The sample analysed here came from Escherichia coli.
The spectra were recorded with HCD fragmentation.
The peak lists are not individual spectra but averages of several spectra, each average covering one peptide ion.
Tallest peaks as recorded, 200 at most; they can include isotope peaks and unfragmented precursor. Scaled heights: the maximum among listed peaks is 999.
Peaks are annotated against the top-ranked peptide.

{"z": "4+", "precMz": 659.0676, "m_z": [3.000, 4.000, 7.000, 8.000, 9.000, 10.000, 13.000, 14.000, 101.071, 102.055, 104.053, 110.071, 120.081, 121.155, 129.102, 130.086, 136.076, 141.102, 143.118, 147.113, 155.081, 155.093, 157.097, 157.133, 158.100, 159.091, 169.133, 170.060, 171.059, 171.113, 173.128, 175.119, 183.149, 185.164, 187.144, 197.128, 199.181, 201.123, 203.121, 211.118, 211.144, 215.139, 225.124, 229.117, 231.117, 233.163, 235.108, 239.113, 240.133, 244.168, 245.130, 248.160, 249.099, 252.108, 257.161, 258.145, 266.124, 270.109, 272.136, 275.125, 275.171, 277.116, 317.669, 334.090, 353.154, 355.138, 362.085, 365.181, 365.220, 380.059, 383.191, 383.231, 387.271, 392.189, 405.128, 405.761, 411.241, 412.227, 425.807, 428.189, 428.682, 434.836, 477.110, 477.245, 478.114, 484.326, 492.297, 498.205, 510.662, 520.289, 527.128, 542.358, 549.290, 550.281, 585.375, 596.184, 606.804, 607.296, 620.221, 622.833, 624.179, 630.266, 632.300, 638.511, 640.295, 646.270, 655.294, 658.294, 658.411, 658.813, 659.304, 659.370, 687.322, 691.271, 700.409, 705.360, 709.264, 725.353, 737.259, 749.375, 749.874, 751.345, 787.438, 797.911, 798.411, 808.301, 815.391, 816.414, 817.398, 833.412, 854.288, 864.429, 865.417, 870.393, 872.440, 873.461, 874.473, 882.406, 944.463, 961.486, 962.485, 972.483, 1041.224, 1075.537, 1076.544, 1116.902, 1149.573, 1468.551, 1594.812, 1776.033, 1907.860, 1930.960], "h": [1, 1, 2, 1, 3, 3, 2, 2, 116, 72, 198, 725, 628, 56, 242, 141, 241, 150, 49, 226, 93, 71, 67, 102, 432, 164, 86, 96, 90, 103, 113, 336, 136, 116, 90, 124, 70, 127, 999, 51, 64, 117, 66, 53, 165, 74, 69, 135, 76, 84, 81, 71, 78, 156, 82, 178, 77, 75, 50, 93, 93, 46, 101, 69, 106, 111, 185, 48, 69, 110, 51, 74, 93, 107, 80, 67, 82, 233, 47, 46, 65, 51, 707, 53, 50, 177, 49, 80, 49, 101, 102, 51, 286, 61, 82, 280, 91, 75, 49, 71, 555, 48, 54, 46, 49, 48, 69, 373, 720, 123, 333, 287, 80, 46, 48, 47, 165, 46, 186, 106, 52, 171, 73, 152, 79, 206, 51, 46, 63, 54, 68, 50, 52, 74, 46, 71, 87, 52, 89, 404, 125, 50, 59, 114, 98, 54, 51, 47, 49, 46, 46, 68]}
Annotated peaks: y1 +K 147.113, y2 +Q 275.171, y3 +H 412.227, y4 +H 549.290, y6 +SD 751.345, y7 +L 864.429, y8 +P 961.486, y9 +N 1075.537, y10++ +H 606.804, y13++ +AIT 749.375, y14 +P 1594.812, y14++ 797.911, y15++ +A 833.412, b2 +MV 231.117, y1-H2O 129.102, y1-NH3 130.086, y2-H2O 257.161, y2-NH3 258.145, y8-NH3 944.463, y12-NH3++ 705.360, a2 203.121, int APA 240.133, int THN 353.154, int PAIT 383.231, int PAITH 520.289, int PLSDHH 687.322, imm(Q) 101.071, imm(M) 104.053, imm(H) 110.071, imm(F) 120.081, y10++ 13C 607.296, y13++ 13C 749.874, y14++ 13C 798.411, y8 13C 962.485, y9 13C 1076.544
Assignment: MVPC(hex)DFIAPAITHNPLSDHHQK - 99%
PTMs: a hexose on C4; Chemical formula: C115H177N31O36S2; Intensity explained: 35%; Source protein: Glucose-6-phosphate isomerase (pgi, P0A6T1); Taxon: Escherichia coli